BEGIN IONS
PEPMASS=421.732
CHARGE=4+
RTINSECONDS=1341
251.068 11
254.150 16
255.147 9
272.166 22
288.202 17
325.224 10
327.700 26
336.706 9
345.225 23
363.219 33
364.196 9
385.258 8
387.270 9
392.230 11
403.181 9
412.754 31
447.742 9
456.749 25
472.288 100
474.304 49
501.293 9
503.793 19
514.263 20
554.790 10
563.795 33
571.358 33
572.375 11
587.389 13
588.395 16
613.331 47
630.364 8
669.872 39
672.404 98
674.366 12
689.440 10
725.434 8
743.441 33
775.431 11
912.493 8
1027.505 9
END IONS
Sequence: LTMLVVDHTEEKLR (prob. 99%)
Mods: none; Molecular formula: C73H126N20O23S; Matched intensity: 26%; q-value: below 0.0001
Fragment annotation: 288.202 (y2), 447.742 (y7-H2O^2), 456.749 (y7^2), 514.263 (y8^2), 554.790 (y9-H2O^2), 563.795 (y9^2), 613.331 (y10^2), 669.872 (y11^2), 775.431 (y6), 912.493 (y7), 1027.505 (y8)

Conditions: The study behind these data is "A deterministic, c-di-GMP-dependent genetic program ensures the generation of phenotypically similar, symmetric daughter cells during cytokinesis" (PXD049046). The specimen is from Myxococcus xanthus. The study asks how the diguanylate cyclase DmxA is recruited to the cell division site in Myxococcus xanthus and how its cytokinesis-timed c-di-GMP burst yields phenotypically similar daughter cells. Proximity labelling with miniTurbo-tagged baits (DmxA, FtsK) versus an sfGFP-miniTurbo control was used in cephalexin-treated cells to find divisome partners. The sample: material: cells; treatment: biotin 100 µM and cephalexin 35 µg/ml; time: 4 h; medium: 1% CTT liquid medium; extract: streptavidin enrichment of biotinylated proteins, on-bead tryptic digest. The peptides result from digestion with trypsin. Setup: Orbitrap Exploris 480, HCD.